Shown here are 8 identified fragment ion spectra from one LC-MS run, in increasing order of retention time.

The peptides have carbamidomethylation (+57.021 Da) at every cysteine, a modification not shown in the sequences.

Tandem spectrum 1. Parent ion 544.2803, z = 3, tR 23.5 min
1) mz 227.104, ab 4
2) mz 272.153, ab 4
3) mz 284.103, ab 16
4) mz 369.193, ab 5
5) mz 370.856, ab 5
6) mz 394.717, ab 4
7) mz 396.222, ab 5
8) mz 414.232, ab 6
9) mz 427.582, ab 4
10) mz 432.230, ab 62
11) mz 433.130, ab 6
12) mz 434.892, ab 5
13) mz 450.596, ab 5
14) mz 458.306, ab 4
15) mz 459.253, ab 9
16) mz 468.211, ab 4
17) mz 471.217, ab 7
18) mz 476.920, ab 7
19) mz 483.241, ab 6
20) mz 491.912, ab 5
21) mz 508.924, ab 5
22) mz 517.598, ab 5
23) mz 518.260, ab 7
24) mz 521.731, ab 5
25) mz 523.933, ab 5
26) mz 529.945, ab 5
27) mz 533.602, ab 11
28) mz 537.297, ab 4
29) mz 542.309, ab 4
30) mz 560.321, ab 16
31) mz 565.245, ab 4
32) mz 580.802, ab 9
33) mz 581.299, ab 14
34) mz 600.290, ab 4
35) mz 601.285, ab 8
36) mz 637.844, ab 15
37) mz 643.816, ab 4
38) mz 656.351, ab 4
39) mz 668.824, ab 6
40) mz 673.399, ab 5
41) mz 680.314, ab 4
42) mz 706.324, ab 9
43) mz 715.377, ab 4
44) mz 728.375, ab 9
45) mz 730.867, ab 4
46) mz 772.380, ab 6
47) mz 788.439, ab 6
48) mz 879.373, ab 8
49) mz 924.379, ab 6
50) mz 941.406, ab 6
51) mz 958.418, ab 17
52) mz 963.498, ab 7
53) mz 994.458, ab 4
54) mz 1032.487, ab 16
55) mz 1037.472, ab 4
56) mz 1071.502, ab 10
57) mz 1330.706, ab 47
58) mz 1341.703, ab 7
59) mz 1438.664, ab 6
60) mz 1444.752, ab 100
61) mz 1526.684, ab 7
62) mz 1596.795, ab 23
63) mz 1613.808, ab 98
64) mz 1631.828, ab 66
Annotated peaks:
432.230  y4
560.321  y5
673.399  y6
788.439  y7
394.717  y7++
1032.487  y9
580.802  y10++
1330.706  y12
1444.752  y13
958.418  b8
1071.502  b9
272.153  y5-NH3++
284.103  b2-NH3
941.406  b8-NH3
668.824  b12-NH3++
414.232  int(GIKD)
Putative peptide: WNGIKDEDIKPGMK, 99%
PTMs: none
Intensity explained: 42%
Residues whose order the peaks leave open: G3-I4, D6-E7, P11-K14

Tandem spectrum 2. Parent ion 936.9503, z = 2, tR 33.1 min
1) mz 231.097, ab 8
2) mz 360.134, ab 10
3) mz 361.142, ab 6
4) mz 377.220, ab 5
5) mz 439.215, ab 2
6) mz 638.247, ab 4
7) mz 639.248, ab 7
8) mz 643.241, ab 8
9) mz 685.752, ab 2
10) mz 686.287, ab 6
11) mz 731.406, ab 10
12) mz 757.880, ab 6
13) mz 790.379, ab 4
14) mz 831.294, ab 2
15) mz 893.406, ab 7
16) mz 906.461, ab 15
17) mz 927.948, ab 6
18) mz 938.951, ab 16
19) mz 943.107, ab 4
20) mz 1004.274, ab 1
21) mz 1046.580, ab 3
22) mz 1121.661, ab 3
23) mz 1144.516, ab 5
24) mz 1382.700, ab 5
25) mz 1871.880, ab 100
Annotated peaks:
731.406  y6
1382.700  y11
231.097  b2
638.247  b5
Putative peptide: TEEMFNNYINNDLKK, 90%
PTMs: none
Intensity explained: 11%
Taxon: Flavobacterium johnsoniae
Residues whose order the peaks leave open: T1-E2, E3-M4, N6-I9, N10-K15

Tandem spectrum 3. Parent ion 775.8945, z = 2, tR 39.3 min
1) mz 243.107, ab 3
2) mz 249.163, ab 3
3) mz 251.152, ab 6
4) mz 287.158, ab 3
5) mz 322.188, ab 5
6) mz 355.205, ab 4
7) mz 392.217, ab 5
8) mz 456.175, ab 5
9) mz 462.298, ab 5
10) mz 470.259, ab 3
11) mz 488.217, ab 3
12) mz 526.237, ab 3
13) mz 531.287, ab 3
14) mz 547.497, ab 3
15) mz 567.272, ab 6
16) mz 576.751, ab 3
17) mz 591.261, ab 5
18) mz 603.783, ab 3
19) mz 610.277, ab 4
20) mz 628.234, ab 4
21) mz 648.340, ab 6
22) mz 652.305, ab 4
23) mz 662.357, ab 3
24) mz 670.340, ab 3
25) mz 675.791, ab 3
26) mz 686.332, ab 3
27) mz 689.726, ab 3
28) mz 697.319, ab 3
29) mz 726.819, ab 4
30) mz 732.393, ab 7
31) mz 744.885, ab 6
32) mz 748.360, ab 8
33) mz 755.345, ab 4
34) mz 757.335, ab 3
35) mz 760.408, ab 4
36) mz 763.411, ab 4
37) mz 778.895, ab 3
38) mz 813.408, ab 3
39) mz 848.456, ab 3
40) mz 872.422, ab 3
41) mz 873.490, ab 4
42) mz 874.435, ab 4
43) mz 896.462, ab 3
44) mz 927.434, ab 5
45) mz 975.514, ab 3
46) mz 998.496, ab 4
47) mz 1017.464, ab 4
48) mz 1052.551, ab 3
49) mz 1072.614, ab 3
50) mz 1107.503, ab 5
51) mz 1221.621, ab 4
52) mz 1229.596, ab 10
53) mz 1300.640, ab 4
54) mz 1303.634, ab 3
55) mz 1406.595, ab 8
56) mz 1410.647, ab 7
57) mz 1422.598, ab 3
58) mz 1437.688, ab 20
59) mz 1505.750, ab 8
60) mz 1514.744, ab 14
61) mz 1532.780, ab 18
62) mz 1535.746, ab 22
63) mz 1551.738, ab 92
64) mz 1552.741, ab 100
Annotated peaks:
462.298  y4
1229.596  y10
1300.640  y11
1437.688  y12
251.152  b2
322.188  b3
567.272  b5
1303.634  b11
652.305  b11++
662.357  b6-H2O
Putative peptide: IHANMIMDYITTK, 90%
PTMs: none
Intensity explained: 13%
Taxon: Flavobacterium johnsoniae
Residues whose order the peaks leave open: N4-M5, I6-Y9, I10-T11, T12-K13

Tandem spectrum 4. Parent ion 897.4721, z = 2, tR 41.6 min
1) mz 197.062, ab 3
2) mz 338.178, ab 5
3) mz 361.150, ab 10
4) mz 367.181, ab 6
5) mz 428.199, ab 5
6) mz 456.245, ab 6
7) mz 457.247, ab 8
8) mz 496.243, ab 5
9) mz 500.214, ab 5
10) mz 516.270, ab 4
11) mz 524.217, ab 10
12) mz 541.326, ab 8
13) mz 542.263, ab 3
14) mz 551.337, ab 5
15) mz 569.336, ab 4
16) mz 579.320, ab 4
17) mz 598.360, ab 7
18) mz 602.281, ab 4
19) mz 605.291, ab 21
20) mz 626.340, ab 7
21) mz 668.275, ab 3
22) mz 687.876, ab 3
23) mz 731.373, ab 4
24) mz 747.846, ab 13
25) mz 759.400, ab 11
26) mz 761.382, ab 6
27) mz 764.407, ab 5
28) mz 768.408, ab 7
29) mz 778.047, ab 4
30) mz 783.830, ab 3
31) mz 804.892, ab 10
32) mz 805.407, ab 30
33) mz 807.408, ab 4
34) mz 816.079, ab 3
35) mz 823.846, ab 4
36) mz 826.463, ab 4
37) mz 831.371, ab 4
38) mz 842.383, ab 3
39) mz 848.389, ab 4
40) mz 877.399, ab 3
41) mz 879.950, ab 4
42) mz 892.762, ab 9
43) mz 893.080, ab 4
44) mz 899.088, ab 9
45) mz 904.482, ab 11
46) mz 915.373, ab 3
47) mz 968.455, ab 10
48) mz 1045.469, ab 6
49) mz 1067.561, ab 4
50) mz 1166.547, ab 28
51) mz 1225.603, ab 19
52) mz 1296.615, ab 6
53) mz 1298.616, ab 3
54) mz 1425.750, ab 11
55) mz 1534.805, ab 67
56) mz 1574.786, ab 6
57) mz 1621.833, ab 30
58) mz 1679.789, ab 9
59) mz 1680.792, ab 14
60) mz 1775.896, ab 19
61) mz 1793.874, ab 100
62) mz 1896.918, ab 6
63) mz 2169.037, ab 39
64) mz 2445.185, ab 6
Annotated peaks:
338.178  y2
579.320  y4
968.455  y8
1225.603  y11
1534.805  y14
1621.833  y15
456.245  b5
569.336  b6
626.340  b7
826.463  b9
759.400  y14-NH3++
Putative peptide: TASPVLGSLNSGMQIYR, 90%; alternatively TASPVLGSLNSGMQLYR, 10%
These differ only by I and L, which have the same mass.
PTMs: none
Intensity explained: 24%
Residues whose order the peaks leave open: T1-A2, P4-V5, S8-L9, N10-M13, Q14-I15, Y16-R17

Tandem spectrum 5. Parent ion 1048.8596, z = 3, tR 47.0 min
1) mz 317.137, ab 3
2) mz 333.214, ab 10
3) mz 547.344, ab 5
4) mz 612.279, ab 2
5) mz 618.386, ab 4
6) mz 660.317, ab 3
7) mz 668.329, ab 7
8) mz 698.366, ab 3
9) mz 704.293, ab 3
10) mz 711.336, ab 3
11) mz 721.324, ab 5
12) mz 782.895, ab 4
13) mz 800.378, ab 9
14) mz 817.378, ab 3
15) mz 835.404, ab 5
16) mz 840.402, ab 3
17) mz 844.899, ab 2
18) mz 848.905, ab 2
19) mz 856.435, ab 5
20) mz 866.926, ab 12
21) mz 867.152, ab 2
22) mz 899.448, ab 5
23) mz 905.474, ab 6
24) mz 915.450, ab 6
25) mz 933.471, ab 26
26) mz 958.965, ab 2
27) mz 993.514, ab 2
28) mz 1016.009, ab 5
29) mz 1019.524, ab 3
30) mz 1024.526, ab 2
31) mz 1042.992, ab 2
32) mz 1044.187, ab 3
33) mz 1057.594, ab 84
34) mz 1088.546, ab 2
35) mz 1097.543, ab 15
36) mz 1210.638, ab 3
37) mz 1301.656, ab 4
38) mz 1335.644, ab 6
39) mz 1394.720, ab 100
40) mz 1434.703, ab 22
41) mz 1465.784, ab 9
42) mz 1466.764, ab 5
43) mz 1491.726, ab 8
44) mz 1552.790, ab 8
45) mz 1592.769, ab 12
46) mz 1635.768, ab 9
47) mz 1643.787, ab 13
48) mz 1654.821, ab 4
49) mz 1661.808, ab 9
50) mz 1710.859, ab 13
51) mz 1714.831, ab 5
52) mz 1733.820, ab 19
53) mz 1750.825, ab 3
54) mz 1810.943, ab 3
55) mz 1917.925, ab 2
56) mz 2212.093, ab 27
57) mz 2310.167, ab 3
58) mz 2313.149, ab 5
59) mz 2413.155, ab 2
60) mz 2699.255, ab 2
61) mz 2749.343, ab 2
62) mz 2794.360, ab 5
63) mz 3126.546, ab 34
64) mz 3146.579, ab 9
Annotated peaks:
333.214  y3
547.344  y5
618.386  y6
1097.543  y10
1210.638  y11
1394.720  y13
1552.790  y15
1710.859  y17
905.474  y18++
1019.524  y20++
2212.093  y22
721.324  b6
933.471  b8
1335.644  b12
1434.703  b13
1491.726  b14
1592.769  b15
1750.825  b17
2413.155  b23
2699.255  b26
704.293  b6-NH3
817.378  b7-NH3
915.450  b8-H2O
1661.808  b16-H2O
1733.820  b17-NH3
1917.925  b19-NH3
2794.360  b27-H2O
Putative peptide: YSLNNELVSSDIVGTSAPSIYDSNATIVSK, 99%
PTMs: none
Intensity explained: 54%
Residues whose order the peaks leave open: Y1-E6, L7-V8, D11-I12, S16-A17, P18-S19, Y21-S23, V28-K30

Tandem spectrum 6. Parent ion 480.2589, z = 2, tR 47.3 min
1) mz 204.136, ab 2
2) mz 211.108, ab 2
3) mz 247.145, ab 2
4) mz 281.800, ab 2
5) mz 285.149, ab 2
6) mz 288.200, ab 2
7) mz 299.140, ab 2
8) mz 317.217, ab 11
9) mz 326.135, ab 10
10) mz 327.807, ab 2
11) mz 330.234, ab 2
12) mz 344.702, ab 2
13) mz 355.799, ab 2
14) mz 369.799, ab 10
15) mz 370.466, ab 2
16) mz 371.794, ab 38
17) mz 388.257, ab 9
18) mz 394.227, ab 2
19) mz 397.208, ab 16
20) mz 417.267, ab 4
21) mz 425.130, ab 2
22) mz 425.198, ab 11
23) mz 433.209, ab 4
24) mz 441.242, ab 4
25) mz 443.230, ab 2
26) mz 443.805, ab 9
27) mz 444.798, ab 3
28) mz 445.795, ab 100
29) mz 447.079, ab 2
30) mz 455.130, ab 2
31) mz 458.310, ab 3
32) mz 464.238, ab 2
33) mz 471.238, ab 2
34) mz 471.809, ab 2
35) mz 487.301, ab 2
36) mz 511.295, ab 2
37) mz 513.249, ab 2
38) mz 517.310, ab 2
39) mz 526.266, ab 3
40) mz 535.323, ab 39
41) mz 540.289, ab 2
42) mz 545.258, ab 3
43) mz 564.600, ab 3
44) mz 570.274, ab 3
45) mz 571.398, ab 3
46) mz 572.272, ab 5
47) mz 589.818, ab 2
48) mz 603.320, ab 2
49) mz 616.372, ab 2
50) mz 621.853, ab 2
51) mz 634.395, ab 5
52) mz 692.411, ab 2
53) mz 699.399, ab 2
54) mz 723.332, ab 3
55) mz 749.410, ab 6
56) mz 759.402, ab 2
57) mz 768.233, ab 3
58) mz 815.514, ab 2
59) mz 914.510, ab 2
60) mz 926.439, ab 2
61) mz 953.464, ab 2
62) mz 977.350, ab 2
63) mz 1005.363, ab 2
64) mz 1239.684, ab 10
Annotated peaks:
204.136  y2
317.217  y3
388.257  y4
535.323  y5
634.395  y6
749.410  y7
211.108  b2
326.135  b3
425.198  b4
572.272  b5
397.208  a4
433.209  int(DVFA)
Putative peptide: [-17.0265]-QVDVFAIGK, 90%
PTMs: cyclisation to pyroglutamate on the N-terminus
Intensity explained: 30%
Taxon: Flavobacterium johnsoniae
Residues whose order the peaks leave open: Q1-V2, G8-K9

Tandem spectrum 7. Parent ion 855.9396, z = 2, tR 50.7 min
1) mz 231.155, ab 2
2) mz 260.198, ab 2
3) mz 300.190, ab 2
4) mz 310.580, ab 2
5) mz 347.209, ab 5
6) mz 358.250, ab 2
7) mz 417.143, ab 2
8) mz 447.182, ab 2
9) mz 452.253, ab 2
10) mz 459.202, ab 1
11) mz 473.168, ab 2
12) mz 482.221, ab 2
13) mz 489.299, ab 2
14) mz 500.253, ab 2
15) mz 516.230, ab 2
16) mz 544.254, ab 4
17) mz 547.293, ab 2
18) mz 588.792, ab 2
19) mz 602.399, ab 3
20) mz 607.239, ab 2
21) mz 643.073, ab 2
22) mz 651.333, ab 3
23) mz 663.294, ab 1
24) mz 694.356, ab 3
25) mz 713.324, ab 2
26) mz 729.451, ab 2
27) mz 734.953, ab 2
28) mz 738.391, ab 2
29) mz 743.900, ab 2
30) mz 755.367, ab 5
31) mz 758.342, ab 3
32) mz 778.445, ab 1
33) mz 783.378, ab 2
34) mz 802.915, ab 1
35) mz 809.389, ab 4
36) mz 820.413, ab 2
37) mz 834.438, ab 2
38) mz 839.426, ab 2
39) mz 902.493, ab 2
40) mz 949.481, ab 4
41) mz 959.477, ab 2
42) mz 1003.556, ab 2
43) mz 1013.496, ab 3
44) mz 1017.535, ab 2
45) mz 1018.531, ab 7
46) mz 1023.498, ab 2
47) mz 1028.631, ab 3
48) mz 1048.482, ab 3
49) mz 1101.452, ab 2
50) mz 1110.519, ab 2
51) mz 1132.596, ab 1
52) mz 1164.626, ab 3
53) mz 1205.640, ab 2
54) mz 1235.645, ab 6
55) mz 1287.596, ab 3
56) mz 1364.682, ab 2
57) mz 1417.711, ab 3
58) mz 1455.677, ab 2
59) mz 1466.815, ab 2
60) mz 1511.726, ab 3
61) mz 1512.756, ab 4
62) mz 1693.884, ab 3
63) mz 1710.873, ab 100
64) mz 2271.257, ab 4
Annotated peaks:
260.198  y2
902.493  y7
1017.535  y8
1235.645  y10
1364.682  y11
1511.726  y12
820.413  y13++
347.209  b3
547.293  b5
694.356  b6
809.389  b7
500.253  y8-H2O++
1710.873  prec
Putative peptide: AKFEAFDWDVLEIK, 90%
PTMs: none
Intensity explained: 53%
Taxon: Flavobacterium johnsoniae
Residues whose order the peaks leave open: W8-E12, I13-K14

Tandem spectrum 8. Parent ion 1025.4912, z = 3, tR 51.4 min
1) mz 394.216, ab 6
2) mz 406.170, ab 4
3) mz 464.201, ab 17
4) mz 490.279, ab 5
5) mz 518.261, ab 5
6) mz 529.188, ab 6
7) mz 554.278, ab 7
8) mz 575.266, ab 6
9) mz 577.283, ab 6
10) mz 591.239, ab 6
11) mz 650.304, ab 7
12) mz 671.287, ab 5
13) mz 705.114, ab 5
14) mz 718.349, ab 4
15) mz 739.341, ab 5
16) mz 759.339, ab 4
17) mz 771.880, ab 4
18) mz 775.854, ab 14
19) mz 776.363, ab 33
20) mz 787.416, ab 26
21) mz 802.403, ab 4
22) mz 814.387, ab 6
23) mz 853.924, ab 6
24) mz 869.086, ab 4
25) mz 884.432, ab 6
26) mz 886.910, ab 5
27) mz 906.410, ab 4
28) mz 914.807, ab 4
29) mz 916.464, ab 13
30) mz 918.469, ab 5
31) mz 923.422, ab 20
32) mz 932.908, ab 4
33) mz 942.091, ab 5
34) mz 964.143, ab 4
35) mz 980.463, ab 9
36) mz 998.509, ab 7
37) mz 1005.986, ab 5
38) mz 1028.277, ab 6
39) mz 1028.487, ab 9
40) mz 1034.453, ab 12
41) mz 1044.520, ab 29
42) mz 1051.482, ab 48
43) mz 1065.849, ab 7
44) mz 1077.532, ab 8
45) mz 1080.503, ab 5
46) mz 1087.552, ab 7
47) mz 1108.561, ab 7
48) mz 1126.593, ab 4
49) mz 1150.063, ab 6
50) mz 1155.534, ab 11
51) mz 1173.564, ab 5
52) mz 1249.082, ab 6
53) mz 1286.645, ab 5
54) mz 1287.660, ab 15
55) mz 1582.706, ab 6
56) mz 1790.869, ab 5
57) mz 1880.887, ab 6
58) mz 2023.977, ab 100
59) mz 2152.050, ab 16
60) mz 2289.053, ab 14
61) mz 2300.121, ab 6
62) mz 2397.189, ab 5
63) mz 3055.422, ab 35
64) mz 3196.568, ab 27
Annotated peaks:
464.201  y4
577.283  y5
787.416  y7
394.216  y7++
916.464  y8
1044.520  y9
1173.564  y10
1286.645  y11
853.924  y15++
2023.977  y18
2152.050  y19
1150.063  y20++
406.170  b3
776.363  b7
923.422  b8
1051.482  b9
1155.534  y10-H2O
759.339  b7-NH3
906.410  b8-NH3
1034.453  b9-NH3
518.261  int(PGYTV)
554.278  int(PILDD)
Putative peptide: NYQGDVVFQPGYTVGYLEQEPILDDSK, 90%
PTMs: none
Intensity explained: 55%
Taxon: Flavobacterium johnsoniae
Residues whose order the peaks leave open: N1-Q3, G4-V7, P10-Y12, T13-Y16, P21-I22, D24-K27

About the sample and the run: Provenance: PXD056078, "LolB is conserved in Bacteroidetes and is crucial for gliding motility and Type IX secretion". The biological material was derived from Flavobacterium johnsoniae. Digested with trypsin. Data acquired on timsTOF Pro.